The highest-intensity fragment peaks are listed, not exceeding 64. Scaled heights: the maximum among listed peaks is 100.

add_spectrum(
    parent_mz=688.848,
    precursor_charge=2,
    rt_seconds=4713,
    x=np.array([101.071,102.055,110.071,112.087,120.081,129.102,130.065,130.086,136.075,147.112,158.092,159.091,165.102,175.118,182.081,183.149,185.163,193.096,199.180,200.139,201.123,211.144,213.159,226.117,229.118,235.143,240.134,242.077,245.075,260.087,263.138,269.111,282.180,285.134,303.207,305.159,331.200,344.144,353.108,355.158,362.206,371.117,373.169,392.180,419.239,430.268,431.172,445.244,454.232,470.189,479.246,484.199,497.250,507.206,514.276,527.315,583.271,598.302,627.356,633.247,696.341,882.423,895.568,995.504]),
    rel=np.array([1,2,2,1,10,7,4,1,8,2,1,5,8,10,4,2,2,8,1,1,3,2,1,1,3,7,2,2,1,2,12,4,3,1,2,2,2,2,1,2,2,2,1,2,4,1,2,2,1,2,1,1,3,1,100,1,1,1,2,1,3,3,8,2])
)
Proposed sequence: TVD[+57.0215]VEDSRRSR
Certainty: 30%
Not ruled out: [+57.0215]-TVDVEDSRRSR (5%); another sequence or form (65%)
The peaks do not settle the modification site.
Observed mass: 1375.681 Da
Assigned peaks (first sequence):
* 175.12 = y1
* 331.20 = y5^2+
* 201.12 = b2
* 373.17 = b3
* 158.09 = y1-NH3
* 355.16 = b3-H2O
* 454.23 = b4-H2O
* 583.27 = b5-H2O
* 102.06 = immonium E
* 112.09 = immonium R-NH3

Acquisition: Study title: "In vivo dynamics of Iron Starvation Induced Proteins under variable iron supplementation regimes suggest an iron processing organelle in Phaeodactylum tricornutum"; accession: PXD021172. The analysed material came from Phaeodactylum tricornutum. Experimental condition: material: cells. The peptides result from digestion with trypsin. The measurements were made on Q Exactive Plus.